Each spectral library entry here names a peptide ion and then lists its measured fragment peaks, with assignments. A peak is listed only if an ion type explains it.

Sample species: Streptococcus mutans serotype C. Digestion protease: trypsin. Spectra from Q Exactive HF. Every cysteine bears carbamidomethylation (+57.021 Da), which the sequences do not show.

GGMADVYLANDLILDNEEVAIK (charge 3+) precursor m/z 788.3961
186.088:7 (int AN); 201.124:18 (int DL-CO); 229.118:11 (int DL); 230.078:7 (int ND); 246.091:9 (b3); 260.195:10 (y2); 277.154:9 (int YL); 301.114:21 (int AND); 331.234:22 (y3); 343.160:10 (int NDL);
414.142:16 (b5-H2O); 414.198:11 (int LAND); 430.302:23 (y4); 472.205:6 (int LDNE); 531.222:7 (b6); 559.344:9 (y5); 688.385:6 (y6); 694.282:7 (b7); 802.425:31 (y7); 807.368:10 (b8);
878.403:7 (b9); 900.413:6 (y8-NH3); 917.456:85 (y8); 1030.538:100 (y9); 1107.478:24 (b11); 1143.632:41 (y10)
Chance of being right: 99%